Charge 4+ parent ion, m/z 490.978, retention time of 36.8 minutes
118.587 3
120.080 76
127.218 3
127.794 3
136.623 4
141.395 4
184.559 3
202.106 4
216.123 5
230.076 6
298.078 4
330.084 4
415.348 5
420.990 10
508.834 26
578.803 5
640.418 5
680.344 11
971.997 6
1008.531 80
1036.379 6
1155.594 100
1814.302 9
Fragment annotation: [(1008.531, "y9"), (1155.594, "y10"), (680.344, "y12^2"), (230.076, "b2"), (120.080, "Imm-F")]
Putative peptide: NDNEEGFFSARGHRPLD
Reliability: fairly high, 90%
Calculated mass: 1959.8824 Da; Source protein: Fibrinogen beta chain (FGB, P02675); Protein positions: 34-50; Precursor neutral mass: 1959.883 Da; Order not fixed by the main ion series: N1-D2, N3-E5, G6-F7, S9-D17

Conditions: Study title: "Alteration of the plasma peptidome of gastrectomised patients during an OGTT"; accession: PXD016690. Sample organism: Homo sapiens. The peptides were analyzed without enzymatic digestion. Mass spectrometer: Q Exactive.